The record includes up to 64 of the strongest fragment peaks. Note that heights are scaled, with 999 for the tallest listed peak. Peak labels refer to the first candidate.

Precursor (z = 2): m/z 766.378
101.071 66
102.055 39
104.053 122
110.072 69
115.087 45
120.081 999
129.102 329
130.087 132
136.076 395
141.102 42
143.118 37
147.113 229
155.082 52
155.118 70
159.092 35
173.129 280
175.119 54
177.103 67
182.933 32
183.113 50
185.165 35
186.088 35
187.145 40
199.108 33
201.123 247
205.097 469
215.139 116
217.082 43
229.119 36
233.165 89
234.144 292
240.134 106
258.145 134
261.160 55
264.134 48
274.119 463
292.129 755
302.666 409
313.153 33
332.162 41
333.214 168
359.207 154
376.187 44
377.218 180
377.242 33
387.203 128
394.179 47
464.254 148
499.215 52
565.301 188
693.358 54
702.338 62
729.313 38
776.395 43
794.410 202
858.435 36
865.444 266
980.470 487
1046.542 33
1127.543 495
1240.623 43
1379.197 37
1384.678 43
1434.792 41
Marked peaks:
147.113 → y1 +K
464.254 → y4 +M[Oxidation]VA
565.301 → y5 +T
693.358 → y6 +Q
794.410 → y7 +T
865.444 → y8 +A
980.470 → y9 +D
1127.543 → y10 +F
1240.623 → y11 +L
1384.678 → y13 +GS
205.097 → b2 +FG
292.129 → b3 +S
129.102 → y1-H2O
130.087 → y1-NH3
201.123 → y2-NH3
776.395 → y7-H2O
274.119 → b3-H2O
387.203 → b4-H2O
177.103 → a2
264.134 → a3
233.165 → LF-CO internal
240.134 → GSL-H2O internal
258.145 → GSL internal
261.160 → LF internal
376.187 → LFD internal
101.071 → imm(Q)
104.053 → imm(M)
120.081 → imm(F)
Candidate peptides:
1. FGSLFDATQTM[Oxidation]VAK (prob. 99%)
Mods: oxidation on M11 | Molecular formula: C68H106N16O22S | Theoretical neutral mass: 1530.7388 Da | Bonds covered: 11 of 13 | Measured neutral mass: 1530.741 Da

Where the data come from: Experimental condition: organism: mouse gut metagenome; material: faeces. Proteolysis was carried out with trypsin. Spectra were acquired by HCD fragmentation; the instrument was Q Exactive HF.